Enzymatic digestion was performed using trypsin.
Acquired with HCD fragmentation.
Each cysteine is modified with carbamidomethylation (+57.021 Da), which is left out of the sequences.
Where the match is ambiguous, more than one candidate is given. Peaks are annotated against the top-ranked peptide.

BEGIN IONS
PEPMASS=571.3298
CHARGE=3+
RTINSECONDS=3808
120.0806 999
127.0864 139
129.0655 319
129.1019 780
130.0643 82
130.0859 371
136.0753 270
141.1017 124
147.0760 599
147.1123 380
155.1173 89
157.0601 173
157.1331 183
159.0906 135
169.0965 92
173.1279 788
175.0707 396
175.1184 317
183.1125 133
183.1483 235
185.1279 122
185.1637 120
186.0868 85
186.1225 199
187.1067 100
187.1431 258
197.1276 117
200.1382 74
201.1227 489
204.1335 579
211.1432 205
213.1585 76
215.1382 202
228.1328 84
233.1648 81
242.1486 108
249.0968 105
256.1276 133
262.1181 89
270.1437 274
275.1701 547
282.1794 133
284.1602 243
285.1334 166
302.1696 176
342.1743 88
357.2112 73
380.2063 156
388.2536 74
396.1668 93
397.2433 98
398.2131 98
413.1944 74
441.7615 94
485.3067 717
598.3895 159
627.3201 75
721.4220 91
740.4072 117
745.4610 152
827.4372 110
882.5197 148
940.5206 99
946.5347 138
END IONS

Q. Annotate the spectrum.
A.
| m/z | ion |
|---|---|
| 147.1123 | y1 +K |
| 204.1335 | y2 +G |
| 275.1701 | y3 +A |
| 388.2536 | y4 +L |
| 485.3067 | y5 +P |
| 598.3895 | y6 +L |
| 745.4610 | y7 +F |
| 882.5197 | y8 +H |
| 441.7615 | y8²⁺ |
| 175.0707 | b2 +SS |
| 129.1019 | y1-H2O |
| 130.0859 | y1-NH3 |
| 186.1225 | y2-H2O |
| 187.1067 | y2-NH3 |
| 157.0601 | b2-H2O |
| 270.1437 | b3-H2O |
| 147.0760 | a2 |
| 129.0655 | int. AG |
| 157.1331 | int. LA-CO |
| 173.1279 | int. SL-CO |
| 183.1125 | int. SL-H2O |
| 183.1483 | int. LP-CO |
| 185.1279 | int. LA |
| 187.1431 | int. LT-CO |
| 197.1276 | int. LT-H2O |
| 201.1227 | int. SL |
| 211.1432 | int. LP |
| 215.1382 | int. LT |
| 242.1486 | int. LQ |
| 282.1794 | int. PLA |
| 284.1602 | int. SLT-H2O |
| 285.1334 | int. HF |
| 302.1696 | int. SLT |
| 413.1944 | int. QHF |
| 120.0806 | imm(F) |

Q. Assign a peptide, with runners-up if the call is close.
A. SSLSLTLQHFLPLAGK [90%]; alternatively SSLSLTLQHFIPLAGK [10%]

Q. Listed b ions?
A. b2.

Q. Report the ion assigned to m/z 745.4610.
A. m/z: 745.4610 | Ion: y7 | Description: the last 7 residues (FLPLAGK), charge 1+